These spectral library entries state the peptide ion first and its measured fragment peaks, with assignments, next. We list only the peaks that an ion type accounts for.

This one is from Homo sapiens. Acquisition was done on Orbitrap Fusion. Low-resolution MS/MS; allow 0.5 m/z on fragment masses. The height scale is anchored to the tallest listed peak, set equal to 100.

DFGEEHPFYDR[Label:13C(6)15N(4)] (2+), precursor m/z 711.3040
	136.11 20 "immonium Y"
	167.06 7 "y1-H2O"
	185.12 39 "y1"
	235.08 46 "a2"
	245.09 8 "b2-H2O"
	263.09 16 "b2"
	283.15 10 "y2-NH3"
	300.12 8 "y2"
	320.13 9 "b3"
	354.19 9 "y5++"
	422.83 14 "y6++"
	449.10 8 "b4"
	463.16 10 "y3"
	487.22 17 "y7++"
	610.21 10 "y4"
	653.86 15 "y10++"
	687.20 11 "a6"
	707.29 100 "y5"
	708.31 39 "y5 isotope"
	715.17 11 "b6"
	844.38 27 "y6"
	845.35 11 "y6 isotope"
	973.37 13 "y7"
	974.38 8 "y7 isotope"
	1159.42 16 "y9"
	1160.40 11 "y9 isotope"
Est. probability: 99%

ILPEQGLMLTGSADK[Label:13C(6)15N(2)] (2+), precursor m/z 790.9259
	137.11 34 "y1-H2O"
	154.99 17 "y1"
	199.16 100 "a2"
	227.10 81 "b2"
	270.10 14 "y2"
	341.11 14 "y3"
	428.19 16 "y4"
	485.18 32 "y5"
	586.24 41 "y6"
	587.31 12 "y6 isotope"
	677.93 69 "y13++"
	699.33 42 "y7"
	700.27 17 "y7 isotope"
	830.36 49 "y8"
	831.31 22 "y8 isotope"
	943.46 17 "y9"
	1000.43 74 "y10"
	1001.48 34 "y10 isotope"
	1110.46 12 "y11-H2O"
	1111.48 45 "y11-NH3"
	1112.45 15 "y11-NH3 isotope"
	1128.53 48 "y11"
	1129.48 23 "y11 isotope"
	1257.54 29 "y12"
	1258.46 21 "y12 isotope"
	1354.57 45 "y13"
	1355.57 31 "y13 isotope"
Est. probability: 99%

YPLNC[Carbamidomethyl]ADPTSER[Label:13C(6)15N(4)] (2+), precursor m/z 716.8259
	185.10 20 "y1"
	233.10 24 "a2"
	243.10 10 "b2-H2O"
	261.07 23 "b2"
	356.13 7 "b3-H2O"
	488.27 8 "b4"
	502.14 7 "y4"
	581.27 10 "y5-H2O"
	599.34 100 "y5"
	600.33 19 "y5 isotope"
	635.35 19 "y11++"
	714.30 14 "y6"
	785.31 14 "y7"
	834.26 9 "b7"
	931.47 7 "b8"
	945.39 27 "y8"
	946.32 9 "y8 isotope"
	1042.40 9 "y9-NH3"
	1059.38 45 "y9"
	1060.40 28 "y9 isotope"
	1172.47 32 "y10"
	1173.51 16 "y10 isotope"
Est. probability: 99%

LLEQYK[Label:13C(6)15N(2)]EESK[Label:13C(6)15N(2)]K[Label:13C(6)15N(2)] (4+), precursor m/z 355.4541
	136.10 28 "immonium Y"
	137.13 100 "y1-H2O"
	155.04 15 "y1"
	199.14 7 "a2"
	273.23 3 "y2-H2O"
	291.22 5 "y2"
	378.22 8 "y3"
	489.29 3 "y4-H2O"
	507.31 4 "y4"
	636.38 8 "y5"
	637.36 2 "y5 isotope"
	772.45 5 "y6"
	935.45 3 "y7"
Est. probability: 99%

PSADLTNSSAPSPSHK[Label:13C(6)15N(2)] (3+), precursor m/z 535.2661
	155.02 10 "y1"
	157.01 43 "a2"
	185.10 48 "b2"
	274.12 16 "y2-H2O"
	292.18 25 "y2"
	371.08 40 "b4"
	372.12 13 "b4 isotope"
	379.33 15 "y3"
	384.78 32 "b8-H2O++"
	456.26 13 "a5"
	476.24 63 "y4"
	477.27 13 "y4 isotope"
	484.24 27 "b5"
	563.24 29 "y5"
	567.26 24 "b6-H2O"
	585.18 13 "b6"
	642.30 15 "y6-H2O"
	660.33 100 "y6"
	661.28 28 "y6 isotope"
	699.29 13 "b7"
	731.40 23 "y7"
	818.41 17 "y8"
Est. probability: 99%

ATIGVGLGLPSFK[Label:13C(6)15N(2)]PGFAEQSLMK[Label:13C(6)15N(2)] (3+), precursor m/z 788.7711
	173.13 15 "b2"
	268.15 20 "b3-H2O or y2-H2O"
	286.21 19 "y2 or b3"
	325.20 10 "b4-H2O"
	343.20 21 "b4"
	424.24 8 "b5-H2O"
	468.29 29 "y4-H2O"
	486.28 8 "y4"
	558.40 9 "y10++"
	626.46 11 "y11++"
	743.46 8 "y6 or y13++"
	792.14 72 "y14++"
	877.15 21 "y16++"
	933.63 8 "y17++"
	1018.46 8 "y9"
	1040.14 24 "y20++ or b21++"
	1097.54 11 "y10-H2O"
	1098.46 8 "y10-H2O isotope"
	1115.51 100 "y10"
	1116.50 56 "y10 isotope"
	1251.59 14 "y11"
	1252.56 8 "y11 isotope"
Est. probability: 99%